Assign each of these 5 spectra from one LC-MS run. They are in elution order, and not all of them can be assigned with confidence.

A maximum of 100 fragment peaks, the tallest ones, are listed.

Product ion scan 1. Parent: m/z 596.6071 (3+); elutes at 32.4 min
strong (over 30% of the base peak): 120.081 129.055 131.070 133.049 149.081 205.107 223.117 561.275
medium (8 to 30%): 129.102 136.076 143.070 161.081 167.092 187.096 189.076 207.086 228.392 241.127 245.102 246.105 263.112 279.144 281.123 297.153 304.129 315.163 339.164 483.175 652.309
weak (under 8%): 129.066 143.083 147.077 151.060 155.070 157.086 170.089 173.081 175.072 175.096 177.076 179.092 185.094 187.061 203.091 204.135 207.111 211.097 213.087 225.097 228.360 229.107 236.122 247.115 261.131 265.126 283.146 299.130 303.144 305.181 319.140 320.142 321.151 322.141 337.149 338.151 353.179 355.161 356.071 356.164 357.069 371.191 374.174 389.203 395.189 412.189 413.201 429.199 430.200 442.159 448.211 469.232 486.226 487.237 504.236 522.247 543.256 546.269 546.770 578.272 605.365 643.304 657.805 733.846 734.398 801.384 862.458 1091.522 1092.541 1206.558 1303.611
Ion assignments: 120.081 (Imm-F), 129.102 (y1-H2O), 136.076 (Imm-Y), 147.077 (a2), 175.072 (b2), 204.135 (y2), 304.129 (b3-H2O), 305.181 (y3), 322.141 (b3), 546.269 (y11^2), 546.770 (y11^2 M+1), 605.365 (y6), 643.304 (y13-H2O^2), 652.309 (y13^2), 733.846 (y14^2), 734.398 (y7), 862.458 (y8), 1091.522 (y11), 1206.558 (y12), 1303.611 (y13)
Best match: SSFYPDGGDQETAKTGK - 0.90
PTMs: none
Molecular formula: C76H114N20O30
Precursor error: -0.8 ppm
Backbone bonds with an ion: 10 of 16
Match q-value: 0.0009
Measured neutral mass: 1786.799 Da
Order not shown by the fragments: G7-D9, T12-K14, G16-K17

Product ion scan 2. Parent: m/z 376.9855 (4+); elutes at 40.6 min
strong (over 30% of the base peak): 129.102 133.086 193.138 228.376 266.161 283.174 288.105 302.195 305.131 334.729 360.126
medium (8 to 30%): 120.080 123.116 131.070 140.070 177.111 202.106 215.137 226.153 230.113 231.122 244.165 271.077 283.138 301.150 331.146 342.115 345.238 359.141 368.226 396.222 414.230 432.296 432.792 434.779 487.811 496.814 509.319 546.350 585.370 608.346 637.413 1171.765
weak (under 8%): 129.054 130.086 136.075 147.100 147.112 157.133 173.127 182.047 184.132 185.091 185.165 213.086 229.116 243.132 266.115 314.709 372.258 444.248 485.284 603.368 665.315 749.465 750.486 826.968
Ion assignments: 129.102 (y1-H2O), 130.086 (y1-NH3), 147.112 (y1), 213.086 (b2-NH3), 226.153 (y2-H2O), 230.113 (b2), 244.165 (y2), 283.138 (b3-H2O), 301.150 (b3), 372.258 (y3), 396.222 (b4-H2O), 414.230 (b4), 432.296 (y7^2), 487.811 (y8-H2O^2), 496.814 (y8^2), 509.319 (y4), 546.350 (y9^2), 637.413 (y5)
Best match: QTALVELLKHKPK - 0.99
PTMs: none
Molecular formula: C69H121N19O18
Precursor error: -0.5 ppm
Backbone bonds with an ion: 10 of 12
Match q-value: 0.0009
Measured neutral mass: 1503.913 Da
Order not shown by the fragments: Q1-T2

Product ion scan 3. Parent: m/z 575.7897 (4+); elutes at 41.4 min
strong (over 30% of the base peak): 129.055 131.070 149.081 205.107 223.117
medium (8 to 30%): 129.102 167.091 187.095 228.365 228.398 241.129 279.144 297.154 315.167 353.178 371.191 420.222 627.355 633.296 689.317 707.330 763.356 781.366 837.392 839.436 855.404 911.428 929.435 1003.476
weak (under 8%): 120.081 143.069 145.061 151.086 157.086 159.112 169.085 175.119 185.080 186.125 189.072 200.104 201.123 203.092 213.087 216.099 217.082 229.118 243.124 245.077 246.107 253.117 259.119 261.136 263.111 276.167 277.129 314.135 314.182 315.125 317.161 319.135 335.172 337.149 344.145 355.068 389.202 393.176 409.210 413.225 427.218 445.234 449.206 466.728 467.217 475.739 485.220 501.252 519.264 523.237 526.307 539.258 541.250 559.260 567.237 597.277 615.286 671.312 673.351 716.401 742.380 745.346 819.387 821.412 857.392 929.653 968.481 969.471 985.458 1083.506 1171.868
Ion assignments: 145.061 (b2), 175.119 (y1), 246.107 (b3), 276.167 (y2), 314.182 (y5^2), 315.125 (b4-H2O), 413.225 (y3), 420.222 (y7^2), 475.739 (y8-H2O^2), 526.307 (y4), 627.355 (y5), 716.401 (b8), 742.380 (y6), 837.392 (b17^2), 839.436 (y7), 968.481 (y8), 1083.506 (y9)
Best match: SGTSVGKVTATDLDEPDTLHTR - 0.90
PTMs: none
Molecular formula: C95H158N28O38
Precursor error: +0.2 ppm
Backbone bonds with an ion: 12 of 21
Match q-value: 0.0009
Measured neutral mass: 2299.130 Da
Order not shown by the fragments: S1-G2, S4-V8, T9-L13

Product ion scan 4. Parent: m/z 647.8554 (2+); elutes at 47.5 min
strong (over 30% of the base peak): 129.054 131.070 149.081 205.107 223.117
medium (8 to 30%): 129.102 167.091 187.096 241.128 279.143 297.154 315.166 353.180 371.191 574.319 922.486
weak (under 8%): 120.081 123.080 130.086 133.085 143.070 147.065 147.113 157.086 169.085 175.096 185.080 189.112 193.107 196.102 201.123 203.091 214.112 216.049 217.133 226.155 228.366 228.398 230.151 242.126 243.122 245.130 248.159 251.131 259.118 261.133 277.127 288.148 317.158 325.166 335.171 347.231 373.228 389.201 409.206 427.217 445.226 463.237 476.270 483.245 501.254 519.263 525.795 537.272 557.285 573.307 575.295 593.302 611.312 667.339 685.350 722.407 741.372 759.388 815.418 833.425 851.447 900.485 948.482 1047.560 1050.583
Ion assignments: 120.081 (Imm-F), 129.102 (y1-H2O), 130.086 (y1-NH3), 147.113 (y1), 217.133 (a2), 230.151 (y2-H2O), 245.130 (b2), 248.159 (y2), 347.231 (y3), 373.228 (b3), 476.270 (y4), 525.795 (y9^2), 573.307 (b5), 574.319 (y10^2), 722.407 (y6), 833.425 (y7-H2O), 851.447 (y7), 922.486 (y8), 948.482 (b8), 1047.560 (b9), 1050.583 (y9)
Best match: FPKAEFVEVTK - 0.90
PTMs: none
Molecular formula: C62H95N13O17
Precursor error: -0.5 ppm
Backbone bonds with an ion: 9 of 10
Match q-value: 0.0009
Measured neutral mass: 1293.696 Da
Order not shown by the fragments: F6-V7

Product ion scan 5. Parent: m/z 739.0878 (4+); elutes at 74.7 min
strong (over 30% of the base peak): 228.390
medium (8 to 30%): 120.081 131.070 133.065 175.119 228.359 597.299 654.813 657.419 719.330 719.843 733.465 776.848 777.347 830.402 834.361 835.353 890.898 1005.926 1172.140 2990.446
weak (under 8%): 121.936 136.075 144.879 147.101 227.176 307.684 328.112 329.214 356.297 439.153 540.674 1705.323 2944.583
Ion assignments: 120.081 (Imm-F), 136.075 (Imm-Y), 175.119 (y1), 227.176 (b2), 328.112 (int. PDD), 329.214 (y5^2), 597.299 (y9^2), 654.813 (y10^2), 657.419 (y5), 719.330 (y11^2), 776.848 (y12^2), 830.402 (b7), 834.361 (y13^2), 890.898 (y14^2), 1005.926 (y16^2)
Best match: ILEPDDFLDDLDDEDYEEDTPKRR - 0.45; alternatively IIEPDDFLDDLDDEDYEEDTPKRR - 0.45
The I/L forms fit the peaks equally well.
Measured neutral mass: 2952.322 Da

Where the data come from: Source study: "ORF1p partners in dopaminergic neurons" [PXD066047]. The study's record names Homo sapiens and Mus musculus. The study identifies protein partners of endogenous LINE-1 ORF1p in differentiated dopaminergic neurons (human LUHMES and mouse MN9D) by immunoprecipitation with ORF1p antibodies versus rabbit IgG control, followed by quantitative LC-MS/MS. Conditions of this sample: material: differentiated dopaminergic neurons. Digestion of the proteins employed trypsin. The measurements used Orbitrap Exploris 480 as the mass spectrometer and HCD for fragmentation.